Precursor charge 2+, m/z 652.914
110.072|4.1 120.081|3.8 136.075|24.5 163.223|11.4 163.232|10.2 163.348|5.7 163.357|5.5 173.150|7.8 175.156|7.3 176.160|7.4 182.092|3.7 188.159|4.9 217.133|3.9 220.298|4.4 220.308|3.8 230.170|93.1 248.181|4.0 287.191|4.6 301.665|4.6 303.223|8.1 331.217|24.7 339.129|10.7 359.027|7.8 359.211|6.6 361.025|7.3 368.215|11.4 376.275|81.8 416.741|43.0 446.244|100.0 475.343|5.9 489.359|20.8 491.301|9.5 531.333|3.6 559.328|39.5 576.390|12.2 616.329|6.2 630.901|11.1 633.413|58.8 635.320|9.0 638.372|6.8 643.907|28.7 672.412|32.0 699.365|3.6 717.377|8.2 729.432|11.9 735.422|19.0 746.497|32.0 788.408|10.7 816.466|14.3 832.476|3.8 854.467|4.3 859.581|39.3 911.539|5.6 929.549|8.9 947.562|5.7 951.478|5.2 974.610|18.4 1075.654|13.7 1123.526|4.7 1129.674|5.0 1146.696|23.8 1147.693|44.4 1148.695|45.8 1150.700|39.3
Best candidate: [TMT6plex]-TDLLGSLK[TMT6plex]
Posterior probability: 99%
Runners-up: none in contention
PTMs: a TMT 6/10/11-plex tag on the N-terminus and a TMT 6/10/11-plex tag on K8
Monoisotopic mass: 1303.8117 Da
Share of listed intensity explained: 56%
Cleavages seen: 7 of 7
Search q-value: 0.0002
Source protein: DUF4198 domain-containing protein (DQK91_11590, A0A6P1ZI31)
Protein positions: 73-80
Species: Oceanidesulfovibrio marinus
Precursor neutral mass: 1303.813 Da
Peak labels:
* 446.24 = b2+
* 230.17 = tag ion
* 376.28 = y1+
* 633.41 = y4+
* 559.33 = b3+
* 859.58 = y6+
* 746.50 = y5+
* 672.41 = b4+
* 643.91 = precursor-H2O++
* 331.22 = b1+
* 489.36 = y2+
* 974.61 = y7+
* 816.47 = b6+
* 576.39 = y3+
* 729.43 = b5+
* 929.55 = b7+
* 303.22 = a1+
* 911.54 = b7-H2O+
* 531.33 = a3+

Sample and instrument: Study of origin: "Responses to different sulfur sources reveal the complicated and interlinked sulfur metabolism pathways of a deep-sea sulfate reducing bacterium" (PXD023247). The sample was taken from Oceanidesulfovibrio marinus. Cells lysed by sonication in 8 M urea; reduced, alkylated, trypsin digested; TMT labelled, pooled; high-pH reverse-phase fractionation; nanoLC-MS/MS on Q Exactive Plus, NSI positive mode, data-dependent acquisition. Conditions of this sample: run type: fraction series; strain: CS1; material: cells. Protein cleavage by trypsin. Measured on Q Exactive Plus (HCD).